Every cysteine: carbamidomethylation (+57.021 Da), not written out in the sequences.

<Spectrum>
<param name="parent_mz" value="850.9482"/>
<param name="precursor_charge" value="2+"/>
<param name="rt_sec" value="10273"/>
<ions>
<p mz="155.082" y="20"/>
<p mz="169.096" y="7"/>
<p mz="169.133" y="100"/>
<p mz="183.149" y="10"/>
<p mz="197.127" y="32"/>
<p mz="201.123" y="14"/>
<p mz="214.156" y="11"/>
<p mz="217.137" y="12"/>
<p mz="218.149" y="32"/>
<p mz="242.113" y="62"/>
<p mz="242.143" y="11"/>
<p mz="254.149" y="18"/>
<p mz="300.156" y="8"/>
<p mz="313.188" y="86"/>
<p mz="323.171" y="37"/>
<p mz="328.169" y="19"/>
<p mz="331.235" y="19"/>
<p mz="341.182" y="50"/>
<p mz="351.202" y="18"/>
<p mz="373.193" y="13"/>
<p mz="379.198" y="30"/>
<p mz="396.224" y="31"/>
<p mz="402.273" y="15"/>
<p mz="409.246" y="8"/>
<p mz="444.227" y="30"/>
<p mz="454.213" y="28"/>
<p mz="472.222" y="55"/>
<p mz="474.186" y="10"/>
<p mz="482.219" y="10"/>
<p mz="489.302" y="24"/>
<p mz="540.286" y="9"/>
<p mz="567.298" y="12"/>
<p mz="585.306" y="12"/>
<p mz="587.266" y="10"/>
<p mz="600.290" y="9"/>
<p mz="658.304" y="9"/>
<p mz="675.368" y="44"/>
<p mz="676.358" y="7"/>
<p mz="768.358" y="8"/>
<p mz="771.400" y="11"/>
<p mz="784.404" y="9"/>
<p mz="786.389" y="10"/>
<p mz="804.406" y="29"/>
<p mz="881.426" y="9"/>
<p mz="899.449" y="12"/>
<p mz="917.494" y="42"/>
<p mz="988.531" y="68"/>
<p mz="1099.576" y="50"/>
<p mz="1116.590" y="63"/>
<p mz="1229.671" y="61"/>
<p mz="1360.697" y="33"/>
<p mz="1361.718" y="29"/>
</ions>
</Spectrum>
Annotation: y2 = 218.15; y3 = 331.24; y4 = 402.27; y5 = 489.30; y7 = 675.37; y8 = 804.41; y9 = 917.49; y10 = 988.53; y11 = 1116.59; y12 = 1229.67; y13 = 1360.70; b3 = 242.11; b4 = 341.18; b5 = 472.22; b6 = 585.31; b8 = 784.40; y2-NH3 = 201.12; y8-H2O = 786.39; y11-NH3 = 1099.58; b4-H2O = 323.17; b5-H2O = 454.21; b6-H2O = 567.30; a4 = 313.19; a5 = 444.23; int(GP) = 155.08; int(PV-CO) = 169.13; int(PV) = 197.13; int(GPV) = 254.15; int(LEG) = 300.16; int(PVM) = 328.17; int(MIQ) = 373.19
ID: SGPVMIQALEGESAIAK - 0.99
Formula: C73H125N19O25S
Share of listed intensity explained: 80%
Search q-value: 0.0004
From protein: Nucleoside diphosphate kinase (ndk, Q1LLI7)
Position in protein: 69-85
Taxon: Cupriavidus metallidurans
Observed mass: 1699.882 Da

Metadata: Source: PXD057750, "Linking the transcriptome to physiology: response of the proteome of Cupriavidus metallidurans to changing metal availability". Species: Cupriavidus metallidurans CH34. Recorded for this sample: medium: Tris-buffered mineral salt medium with sodium gluconate. Proteolysis: trypsin. Measured on Orbitrap Exploris 480 (HCD).